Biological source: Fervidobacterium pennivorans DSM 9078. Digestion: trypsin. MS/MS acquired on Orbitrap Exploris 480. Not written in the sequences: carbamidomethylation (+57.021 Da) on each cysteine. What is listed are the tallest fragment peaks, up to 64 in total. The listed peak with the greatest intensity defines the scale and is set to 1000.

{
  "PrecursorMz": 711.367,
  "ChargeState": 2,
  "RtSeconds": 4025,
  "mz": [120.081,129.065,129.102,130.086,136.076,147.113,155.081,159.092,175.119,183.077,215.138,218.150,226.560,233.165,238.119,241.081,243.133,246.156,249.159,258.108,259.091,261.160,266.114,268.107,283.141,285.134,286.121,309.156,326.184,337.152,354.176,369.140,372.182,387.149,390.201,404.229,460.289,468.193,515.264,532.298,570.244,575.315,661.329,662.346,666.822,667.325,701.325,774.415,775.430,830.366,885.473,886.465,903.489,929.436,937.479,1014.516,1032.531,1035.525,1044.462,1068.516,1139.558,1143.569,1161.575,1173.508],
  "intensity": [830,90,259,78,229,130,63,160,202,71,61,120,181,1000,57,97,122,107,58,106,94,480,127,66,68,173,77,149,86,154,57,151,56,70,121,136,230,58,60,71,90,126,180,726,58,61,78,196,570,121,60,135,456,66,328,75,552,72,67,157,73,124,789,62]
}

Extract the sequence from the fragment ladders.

The 2+ precursor at m/z 711.367 corresponds to a neutral mass of 1420.719 Da.

y series, C-terminal residue first, counted from water plus a proton (19.018):
y1 175.119: +156.101 = R
y2 246.156: +71.037 = A
y4 460.289: +214.133 = a gap that fits L/I + T (order open)
y5 575.315: +115.026 = D
y6 662.346: +87.031 = S
y7 775.430: +113.084 = L/I
y8 903.489: +128.059 = Q
y9 1032.531: +129.042 = E
y10 1161.575: +129.044 = E
How far from the last y ion to MH+? 260.15 = a gap that fits F + L/I (order open)

For the b series, read from the N-terminus and start from a proton (1.007):
b2 261.160: +260.153 = a gap that fits F + L/I (order open)
b3 390.201: +129.041 = E

Putting the steps together: <gap 260.153>EEQLSD<gap 214.133>AR. This is not a full sequence. L = Leu or Ile.

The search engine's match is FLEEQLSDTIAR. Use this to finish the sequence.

FL weighs 260.152, for the gap of 260.153.
TI weighs 214.132, for the gap of 214.133.
Peptide mass: 1420.720 Da (calculated).

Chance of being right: 99%
Peak annotations:
175.119,y1
246.156,y2
460.289,y4
575.315,y5
662.346,y6
775.430,y7
903.489,y8
1032.531,y9
1161.575,y10
261.160,b2
390.201,b3
885.473,y8-18
886.465,y8-17
1014.516,y9-18
1143.569,y10-18
233.165,a2
215.138,internal TI
241.081,internal EE-18
243.133,internal LE
258.108,internal EQ
259.091,internal EE
369.140,internal EEQ-18
387.149,internal EEQ
120.081,F immonium